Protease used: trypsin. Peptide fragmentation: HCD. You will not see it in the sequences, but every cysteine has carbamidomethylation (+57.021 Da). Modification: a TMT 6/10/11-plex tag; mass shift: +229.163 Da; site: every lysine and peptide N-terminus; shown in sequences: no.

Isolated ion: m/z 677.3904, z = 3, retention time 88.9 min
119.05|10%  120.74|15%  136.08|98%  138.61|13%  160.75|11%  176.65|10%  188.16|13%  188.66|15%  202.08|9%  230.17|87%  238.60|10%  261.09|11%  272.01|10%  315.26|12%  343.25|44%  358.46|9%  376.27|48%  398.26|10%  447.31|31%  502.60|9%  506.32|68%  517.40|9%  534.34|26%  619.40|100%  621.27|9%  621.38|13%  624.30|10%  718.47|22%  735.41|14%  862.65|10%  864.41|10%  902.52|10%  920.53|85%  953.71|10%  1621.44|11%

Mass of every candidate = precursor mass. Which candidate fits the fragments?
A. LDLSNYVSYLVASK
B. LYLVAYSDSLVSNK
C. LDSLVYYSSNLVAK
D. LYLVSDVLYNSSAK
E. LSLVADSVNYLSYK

The answer is D.

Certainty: 99%
Assignments: imm. Y (136.08), internal NS (202.08), cleaved tag (230.17), a1 (315.26), b1 (343.25), y1 (376.27), y2 (447.31), b2 (506.32), y3 (534.34), b3 (619.40), y4 (621.38), b4 (718.47), y5 (735.41), b6-H2O (902.52), b6 (920.53)